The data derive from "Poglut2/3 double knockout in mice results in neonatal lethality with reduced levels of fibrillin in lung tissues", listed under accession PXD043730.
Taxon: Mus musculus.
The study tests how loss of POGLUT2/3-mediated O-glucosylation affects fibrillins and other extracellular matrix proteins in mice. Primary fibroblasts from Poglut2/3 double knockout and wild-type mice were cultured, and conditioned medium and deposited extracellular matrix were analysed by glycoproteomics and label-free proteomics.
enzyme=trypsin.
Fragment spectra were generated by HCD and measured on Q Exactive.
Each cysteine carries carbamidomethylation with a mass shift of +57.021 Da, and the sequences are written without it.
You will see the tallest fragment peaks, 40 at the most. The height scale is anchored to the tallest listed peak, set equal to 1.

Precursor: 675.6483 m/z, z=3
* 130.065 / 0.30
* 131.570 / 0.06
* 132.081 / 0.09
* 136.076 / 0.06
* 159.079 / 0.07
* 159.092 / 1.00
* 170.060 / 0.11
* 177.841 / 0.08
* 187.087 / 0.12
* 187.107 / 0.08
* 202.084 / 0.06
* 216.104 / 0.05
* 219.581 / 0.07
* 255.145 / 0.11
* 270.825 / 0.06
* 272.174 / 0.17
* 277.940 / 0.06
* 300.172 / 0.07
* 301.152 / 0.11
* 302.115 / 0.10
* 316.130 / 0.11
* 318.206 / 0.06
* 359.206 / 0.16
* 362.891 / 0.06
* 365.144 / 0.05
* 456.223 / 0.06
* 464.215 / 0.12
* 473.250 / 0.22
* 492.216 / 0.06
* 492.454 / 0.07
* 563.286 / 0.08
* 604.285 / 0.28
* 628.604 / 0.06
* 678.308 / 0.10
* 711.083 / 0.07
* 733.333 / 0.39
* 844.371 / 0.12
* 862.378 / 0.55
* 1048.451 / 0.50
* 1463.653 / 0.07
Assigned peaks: immonium W (159.092), y7 (862.378), y8 (1048.451), y6 (733.333), y5 (604.285), y4 (473.250), y2 (272.174), y3 (359.206), b4 (464.215), y7-H2O (844.371), b3 (301.152), y2-NH3 (255.145), internal WE (316.130), internal DW (302.115), b6 (678.308), b2 (187.107), b5 (563.286), internal WL (300.172), immonium Y (136.076), y4-NH3 (456.223), internal SN (202.084)
Putative peptide: VSNYVDWLWEEMNSPR
Conf.: confident
Chemical formula: C91H129N23O28S
Precursor mass error: +6.5 ppm
Intensity explained: 74%
Bonds covered: 12 of 15
Measured neutral mass: 2023.923 Da
Order not fixed by the main ion series: V1-S2, W7-L8, P15-R16